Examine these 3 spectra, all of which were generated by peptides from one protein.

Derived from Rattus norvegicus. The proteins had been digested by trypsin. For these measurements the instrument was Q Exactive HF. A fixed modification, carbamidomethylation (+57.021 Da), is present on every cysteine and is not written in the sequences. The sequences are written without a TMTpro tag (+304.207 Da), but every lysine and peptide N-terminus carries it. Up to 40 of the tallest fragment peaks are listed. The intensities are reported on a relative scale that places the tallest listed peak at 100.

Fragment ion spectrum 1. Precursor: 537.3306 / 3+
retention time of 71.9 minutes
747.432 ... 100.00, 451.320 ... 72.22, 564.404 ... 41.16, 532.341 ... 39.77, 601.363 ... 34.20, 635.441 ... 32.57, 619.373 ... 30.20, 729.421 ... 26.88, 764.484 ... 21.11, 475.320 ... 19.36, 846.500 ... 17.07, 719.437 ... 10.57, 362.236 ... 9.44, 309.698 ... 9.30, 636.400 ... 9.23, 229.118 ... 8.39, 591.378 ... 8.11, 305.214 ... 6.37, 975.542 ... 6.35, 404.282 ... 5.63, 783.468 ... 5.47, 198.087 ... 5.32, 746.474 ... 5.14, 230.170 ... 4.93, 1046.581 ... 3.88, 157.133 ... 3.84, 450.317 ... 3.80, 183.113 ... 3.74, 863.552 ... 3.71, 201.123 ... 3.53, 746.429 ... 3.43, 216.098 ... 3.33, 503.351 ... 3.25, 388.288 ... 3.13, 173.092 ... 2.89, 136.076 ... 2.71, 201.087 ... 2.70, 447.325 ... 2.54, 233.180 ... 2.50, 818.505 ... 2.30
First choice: GLGSQVEALK (prob. 99%)
Marked peaks: 451.320 [y1], 564.404 [y2], 635.441 [y3], 764.484 [y4], 863.552 [y5], 362.236 [b1], 475.320 [b2], 532.341 [b3], 619.373 [b4], 747.432 [b5], 846.500 [b6], 975.542 [b7], 1046.581 [b8], 746.474 [y4-H2O], 601.363 [b4-H2O], 729.421 [b5-H2O], 447.325 [a2], 591.378 [a4], 719.437 [a5], 818.505 [a6], 173.092 [internal EA-CO], 198.087 [internal SQ-H2O], 201.087 [internal EA], 201.123 [internal VE-CO], 216.098 [internal SQ], 229.118 [internal VE], 305.214 [tag ion]

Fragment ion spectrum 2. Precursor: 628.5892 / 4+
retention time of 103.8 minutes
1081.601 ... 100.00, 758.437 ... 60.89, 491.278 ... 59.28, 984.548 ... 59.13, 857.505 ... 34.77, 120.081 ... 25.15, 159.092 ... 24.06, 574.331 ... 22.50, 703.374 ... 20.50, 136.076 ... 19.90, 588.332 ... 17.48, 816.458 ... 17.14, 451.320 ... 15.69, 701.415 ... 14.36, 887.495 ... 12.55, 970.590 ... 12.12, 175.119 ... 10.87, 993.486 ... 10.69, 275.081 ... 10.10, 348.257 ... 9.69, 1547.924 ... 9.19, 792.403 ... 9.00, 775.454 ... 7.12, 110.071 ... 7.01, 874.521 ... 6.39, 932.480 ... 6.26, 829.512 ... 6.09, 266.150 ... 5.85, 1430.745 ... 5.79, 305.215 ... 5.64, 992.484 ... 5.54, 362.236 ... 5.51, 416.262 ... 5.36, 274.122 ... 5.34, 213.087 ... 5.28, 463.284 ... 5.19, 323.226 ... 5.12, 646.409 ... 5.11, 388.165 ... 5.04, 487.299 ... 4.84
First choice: GEPLGVICNWPPALESALQR (prob. 99%)
Marked peaks: 175.119 [y1], 416.262 [y3], 487.299 [y4], 574.331 [y5], 703.374 [y6], 816.458 [y7], 887.495 [y8], 984.548 [y9], 1081.601 [y10], 362.236 [b1], 491.278 [b2], 588.332 [b3], 701.415 [b4], 758.437 [b5], 857.505 [b6], 970.590 [b7], 1430.745 [b10], 463.284 [a2], 829.512 [a6], 266.150 [internal PPA], 274.122 [internal IC], 275.081 [internal CN], 388.165 [internal ICN], 159.092 [Imm-W], 305.215 [tag ion]

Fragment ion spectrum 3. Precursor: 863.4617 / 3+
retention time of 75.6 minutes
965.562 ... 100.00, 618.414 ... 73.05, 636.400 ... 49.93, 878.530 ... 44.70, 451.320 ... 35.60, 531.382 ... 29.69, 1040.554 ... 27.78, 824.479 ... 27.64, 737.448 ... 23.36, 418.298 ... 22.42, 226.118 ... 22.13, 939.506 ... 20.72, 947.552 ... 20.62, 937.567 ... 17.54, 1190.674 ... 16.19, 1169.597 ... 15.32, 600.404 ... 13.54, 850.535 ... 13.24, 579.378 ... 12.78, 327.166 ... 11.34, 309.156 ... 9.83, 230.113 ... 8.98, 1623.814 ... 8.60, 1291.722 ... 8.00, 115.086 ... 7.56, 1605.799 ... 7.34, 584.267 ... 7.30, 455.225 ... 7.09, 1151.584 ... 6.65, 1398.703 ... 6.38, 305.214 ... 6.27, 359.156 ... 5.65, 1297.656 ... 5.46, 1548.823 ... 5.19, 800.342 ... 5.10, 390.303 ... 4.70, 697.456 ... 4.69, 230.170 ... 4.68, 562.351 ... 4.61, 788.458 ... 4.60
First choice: LLSPYSPQTQETDSTGQK (prob. 99%)
Marked peaks: 451.320 [y1], 579.378 [y2], 636.400 [y3], 737.448 [y4], 824.479 [y5], 939.506 [y6], 1040.554 [y7], 1169.597 [y8], 1297.656 [y9], 1398.703 [y10], 1623.814 [y12], 418.298 [b1], 531.382 [b2], 618.414 [b3], 878.530 [b5], 965.562 [b6], 1190.674 [b8], 1291.722 [b9], 1548.823 [b11], 562.351 [y2-NH3], 1151.584 [y8-H2O], 1605.799 [y12-H2O], 600.404 [b3-H2O], 697.456 [b4-H2O], 947.552 [b6-H2O], 390.303 [a1], 850.535 [a5], 937.567 [a6], 226.118 [internal PQ], 230.113 [internal QT], 309.156 [internal PQT-H2O], 327.166 [internal PQT], 359.156 [internal TQE], 455.225 [internal PQTQ], 584.267 [internal PQTQE], 305.214 [tag ion]

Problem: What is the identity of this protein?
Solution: Disco-interacting protein 2 homolog B (Dip2b, A0ABK0M0J6).